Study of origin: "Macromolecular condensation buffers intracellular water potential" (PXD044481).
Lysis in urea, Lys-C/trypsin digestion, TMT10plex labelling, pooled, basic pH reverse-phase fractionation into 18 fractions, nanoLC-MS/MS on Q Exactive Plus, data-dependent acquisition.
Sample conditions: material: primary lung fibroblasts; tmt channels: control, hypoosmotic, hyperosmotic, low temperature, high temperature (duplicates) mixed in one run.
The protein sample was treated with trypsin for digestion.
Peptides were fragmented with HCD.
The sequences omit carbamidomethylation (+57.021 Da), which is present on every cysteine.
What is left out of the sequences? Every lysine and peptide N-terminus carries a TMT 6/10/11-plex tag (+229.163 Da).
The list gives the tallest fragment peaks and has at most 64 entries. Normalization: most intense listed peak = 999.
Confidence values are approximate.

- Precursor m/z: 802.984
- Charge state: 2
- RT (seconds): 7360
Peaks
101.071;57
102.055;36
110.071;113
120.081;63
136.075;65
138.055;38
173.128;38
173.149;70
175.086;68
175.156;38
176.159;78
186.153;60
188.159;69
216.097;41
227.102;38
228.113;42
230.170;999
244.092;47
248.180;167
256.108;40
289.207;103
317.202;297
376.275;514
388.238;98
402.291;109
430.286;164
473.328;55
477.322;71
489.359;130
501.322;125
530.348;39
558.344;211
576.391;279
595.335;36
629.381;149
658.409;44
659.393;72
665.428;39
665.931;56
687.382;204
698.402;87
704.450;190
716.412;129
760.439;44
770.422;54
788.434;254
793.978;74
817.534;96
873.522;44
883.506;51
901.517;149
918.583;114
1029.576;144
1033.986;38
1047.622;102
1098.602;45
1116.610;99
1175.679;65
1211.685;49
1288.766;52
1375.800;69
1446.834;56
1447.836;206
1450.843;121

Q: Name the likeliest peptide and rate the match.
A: SLQETIQSLK - 0.99

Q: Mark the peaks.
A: 230.170 -> tag ion, 376.275 -> y1, 317.202 -> b1, 576.391 -> y3, 788.434 -> b5, 558.344 -> b3, 687.382 -> b4, 704.450 -> y4, 430.286 -> b2, 901.517 -> b6, 1029.576 -> b7, 489.359 -> y2, 918.583 -> y6, 402.291 -> a2, 289.207 -> a1, 1047.622 -> y7, 1116.610 -> b8, 817.534 -> y5, 793.978 -> parent-H2O++, 659.393 -> a4, 1175.679 -> y8, 101.071 -> immonium Q, 770.422 -> b5-H2O, 1288.766 -> y9, 883.506 -> b6-H2O, 1211.685 -> b9-H2O, 1098.602 -> b8-H2O, 873.522 -> a6, 760.439 -> a5, 216.097 -> internal QS, 530.348 -> a3, 102.055 -> immonium E

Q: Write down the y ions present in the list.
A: y1, y2, y3, y4, y5, y6, y7, y8 and y9.

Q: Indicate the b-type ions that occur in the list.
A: b1, b2, b3, b4, b5, b6, b7 and b8.

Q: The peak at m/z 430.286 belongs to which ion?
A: Peak m/z 430.286 -> b2: the first 2 residues (SL), charge 1+.

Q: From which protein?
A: Transmembrane protein 214 (Tmem214, Q8BM55), residues 435 to 444.